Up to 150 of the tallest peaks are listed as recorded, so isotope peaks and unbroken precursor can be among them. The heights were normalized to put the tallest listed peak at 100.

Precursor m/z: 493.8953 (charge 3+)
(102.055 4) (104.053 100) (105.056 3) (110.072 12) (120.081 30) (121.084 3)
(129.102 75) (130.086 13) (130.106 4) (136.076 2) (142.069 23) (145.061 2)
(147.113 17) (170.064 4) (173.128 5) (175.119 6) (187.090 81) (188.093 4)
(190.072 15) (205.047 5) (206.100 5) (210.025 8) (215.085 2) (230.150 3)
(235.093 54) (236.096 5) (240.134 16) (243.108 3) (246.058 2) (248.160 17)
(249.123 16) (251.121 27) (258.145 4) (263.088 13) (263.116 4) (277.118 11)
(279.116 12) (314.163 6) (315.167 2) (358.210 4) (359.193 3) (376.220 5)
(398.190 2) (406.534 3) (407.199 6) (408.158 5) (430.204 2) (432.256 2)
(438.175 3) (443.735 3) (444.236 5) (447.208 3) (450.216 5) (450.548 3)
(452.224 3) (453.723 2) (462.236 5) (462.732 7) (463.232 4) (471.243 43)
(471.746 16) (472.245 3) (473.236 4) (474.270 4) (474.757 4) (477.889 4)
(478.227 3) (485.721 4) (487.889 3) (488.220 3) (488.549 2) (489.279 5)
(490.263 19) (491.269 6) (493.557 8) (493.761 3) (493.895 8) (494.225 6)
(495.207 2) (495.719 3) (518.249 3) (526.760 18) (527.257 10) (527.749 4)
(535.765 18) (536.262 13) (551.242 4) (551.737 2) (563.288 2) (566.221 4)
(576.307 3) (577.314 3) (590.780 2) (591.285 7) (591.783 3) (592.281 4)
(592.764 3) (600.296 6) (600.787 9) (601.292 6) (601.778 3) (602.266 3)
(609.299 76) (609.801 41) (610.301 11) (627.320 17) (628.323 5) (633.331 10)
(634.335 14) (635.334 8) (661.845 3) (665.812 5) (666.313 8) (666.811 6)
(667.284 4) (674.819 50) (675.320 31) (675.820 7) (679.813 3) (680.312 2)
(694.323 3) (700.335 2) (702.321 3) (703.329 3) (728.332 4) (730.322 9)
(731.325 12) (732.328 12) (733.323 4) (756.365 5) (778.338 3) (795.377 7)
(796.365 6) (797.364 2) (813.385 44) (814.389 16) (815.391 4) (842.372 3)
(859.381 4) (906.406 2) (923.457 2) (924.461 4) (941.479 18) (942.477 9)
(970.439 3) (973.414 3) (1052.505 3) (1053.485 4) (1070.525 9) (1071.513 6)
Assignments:
| m/z | ion |
|---|---|
| 147.11 | y(1) +K |
| 248.16 | y(2) +T |
| 376.22 | y(3) +Q |
| 490.26 | y(4) +N |
| 627.32 | y(5) +H |
| 314.16 | y(5)++ |
| 756.37 | y(6) +E |
| 813.39 | y(7) +G |
| 407.20 | y(7)++ |
| 941.48 | y(8) +K |
| 471.24 | y(8)++ |
| 1070.53 | y(9) +E |
| 535.77 | y(9)++ |
| 609.30 | y(10)++ +F |
| 406.53 | y(10)+++ |
| 674.82 | y(11)++ +M |
| 450.22 | y(11)+++ |
| 263.09 | b(2) +MM |
| 129.10 | y(1)-H2O |
| 130.09 | y(1)-NH3 |
| 230.15 | y(2)-H2O |
| 358.21 | y(3)-H2O |
| 359.19 | y(3)-NH3 |
| 473.24 | y(4)-NH3 |
| 795.38 | y(7)-H2O |
| 796.37 | y(7)-NH3 |
| 398.19 | y(7)-H2O++ |
| 924.46 | y(8)-NH3 |
| 462.24 | y(8)-H2O++ |
| 462.73 | y(8)-NH3++ |
| 1052.51 | y(9)-H2O |
| 526.76 | y(9)-H2O++ |
| 600.30 | y(10)-H2O++ |
| 600.79 | y(10)-NH3++ |
| 665.81 | y(11)-H2O++ |
| 666.31 | y(11)-NH3++ |
| 235.09 | a(2) |
| 487.89 | p-H2O+++ |
| 493.90 | p+++ |
| 240.13 | int(EK-H2O) |
| 243.11 | int(NQ) |
| 249.12 | int(FE-CO) |
| 251.12 | int(MF-CO) |
| 258.15 | int(EK) |
| 277.12 | int(FE) |
| 279.12 | int(MF) |
| 315.17 | int(EKG) |
| 408.16 | int(MFE) |
| 438.18 | int(GEHN) |
| 452.22 | int(KGEH) |
| 102.06 | imm(E) |
| 104.05 | imm(M) |
| 110.07 | imm(H) |
| 120.08 | imm(F) |
| 105.06 | imm(M) isotope |
| 121.08 | imm(F) isotope |
| 130.11 | y(1)-H2O isotope |
| 236.10 | a(2) isotope |
| 450.55 | y(11)+++ isotope |
| 463.23 | y(8)-NH3++ isotope |
| 471.75 | y(8)++ isotope |
| 472.25 | y(8)++ 2nd isotope |
| 488.22 | p-H2O+++ isotope |
| 491.27 | y(4) isotope |
| 494.23 | p+++ isotope |
| 527.26 | y(9)-H2O++ isotope |
| 536.26 | y(9)++ isotope |
| 601.29 | y(10)-NH3++ isotope |
| 609.80 | y(10)++ isotope |
| 610.30 | y(10)++ 2nd isotope |
| 628.32 | y(5) isotope |
| 666.81 | y(11)-NH3++ isotope |
| 675.32 | y(11)++ isotope |
| 675.82 | y(11)++ 2nd isotope |
| 797.36 | y(7)-NH3 isotope |
| 814.39 | y(7) isotope |
| 815.39 | y(7) 2nd isotope |
| 942.48 | y(8) isotope |
Sequences that fit: {"MMFEKGEHNQTK": "99%"}
Elemental formula: C62H98N18O20S2
Monoisotopic mass: 1478.6646 Da
Error: -0.4 ppm
Explained intensity: 73%
Bond coverage: 11 of 11
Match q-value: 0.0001
Species: Mus musculus
Observed mass: 1478.664 Da
Order not shown by the fragments: none

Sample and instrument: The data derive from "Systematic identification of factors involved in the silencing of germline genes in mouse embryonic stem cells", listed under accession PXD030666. The sample originates from Mus musculus. The sample: material: embryonic stem cells; genotype: Usp7 knockout; treatment: anti-USP7 immunoprecipitation; extract: USP7 immunoprecipitate. Cleavage enzyme: trypsin. Source instrument: Q Exactive Plus.